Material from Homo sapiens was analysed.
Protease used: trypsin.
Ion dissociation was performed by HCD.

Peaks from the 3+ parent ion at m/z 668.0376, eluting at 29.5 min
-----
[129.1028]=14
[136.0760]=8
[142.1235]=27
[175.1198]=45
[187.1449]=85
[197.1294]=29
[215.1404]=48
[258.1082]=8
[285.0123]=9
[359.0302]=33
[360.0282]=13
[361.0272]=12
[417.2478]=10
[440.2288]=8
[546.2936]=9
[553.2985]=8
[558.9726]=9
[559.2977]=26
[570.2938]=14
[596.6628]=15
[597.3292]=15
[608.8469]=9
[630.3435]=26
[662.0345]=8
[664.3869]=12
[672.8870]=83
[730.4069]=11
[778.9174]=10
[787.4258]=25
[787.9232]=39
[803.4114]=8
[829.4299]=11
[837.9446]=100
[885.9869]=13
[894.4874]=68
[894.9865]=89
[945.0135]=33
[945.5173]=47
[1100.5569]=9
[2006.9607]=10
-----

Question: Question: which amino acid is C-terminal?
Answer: Arginine (R)

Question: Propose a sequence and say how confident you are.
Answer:
* ITITNDKGRLSKEEIER - very strong

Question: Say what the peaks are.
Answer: y1 = 175.12, y3 = 417.25, y4 = 546.29, y10^2+ = 608.85, y11^2+ = 672.89, y12^2+ = 730.41, y13^2+ = 787.43, y14^2+ = 837.94, y15^2+ = 894.49, y15^3+ = 596.66, y16^2+ = 945.01, y16^3+ = 630.34, b2 = 215.14, b12^2+ = 664.39, y13-NH3^2+ = 778.92, y14-NH3^2+ = 829.43, y15-NH3^2+ = 885.99, b2-H2O = 197.13, a2 = 187.14, p-H2O^3+ = 662.03, y13^2+ 13C = 787.92, y15^2+ 13C = 894.99, y16^2+ 13C = 945.52